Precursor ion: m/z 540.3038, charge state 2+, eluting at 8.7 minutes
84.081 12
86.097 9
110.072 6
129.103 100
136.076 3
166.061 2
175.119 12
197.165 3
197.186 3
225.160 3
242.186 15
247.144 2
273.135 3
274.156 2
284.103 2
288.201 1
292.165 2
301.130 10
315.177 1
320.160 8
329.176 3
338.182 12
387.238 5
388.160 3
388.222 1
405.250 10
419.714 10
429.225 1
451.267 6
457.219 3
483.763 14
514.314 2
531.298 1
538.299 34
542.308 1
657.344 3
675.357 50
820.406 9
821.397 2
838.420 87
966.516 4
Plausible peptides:
- LKYHSYLR, probability 0.99
Formula: C51H78N14O12
Calculated mass: 1078.5924 Da
Backbone bonds with an ion: 7 of 7
Species: Sordaria macrospora
Residues whose order the peaks leave open: none
Ions assigned:
84.081 12 immonium K-NH3
86.097 9 immonium L/I
110.072 6 immonium H
129.103 100 n/a
136.076 3 immonium Y
166.061 2 n/a
175.119 12 y1
197.165 3 n/a
197.186 3 n/a
225.160 3 b2-NH3
242.186 15 b2
247.144 2 n/a
273.135 3 internal-YH-CO
274.156 2 n/a
284.103 2 n/a
288.201 1 y2
292.165 2 internal-KY
301.130 10 internal-YH
315.177 1 b5 2+
320.160 8 n/a
329.176 3 y5-H2O 2+
338.182 12 y5 2+
387.238 5 b3-H2O
388.160 3 internal-YHS
388.222 1 b3-NH3
405.250 10 b3
419.714 10 y6 2+
429.225 1 internal-KYH
451.267 6 y3
457.219 3 n/a
483.763 14 y7 2+
514.314 2 a4
531.298 1 p-H2O 2+
538.299 34 y4
542.308 1 b4
657.344 3 y5-H2O
675.357 50 y5
820.406 9 y6-H2O
821.397 2 y6-NH3
838.420 87 y6
966.516 4 y7

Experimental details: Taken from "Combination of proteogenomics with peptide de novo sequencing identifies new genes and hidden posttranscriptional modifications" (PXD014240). The sample derives from Sordaria macrospora. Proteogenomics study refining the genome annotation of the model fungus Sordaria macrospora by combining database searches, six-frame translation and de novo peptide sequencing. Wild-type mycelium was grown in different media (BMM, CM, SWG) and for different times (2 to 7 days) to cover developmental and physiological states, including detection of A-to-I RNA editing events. The peptides come from proteins digested with trypsin.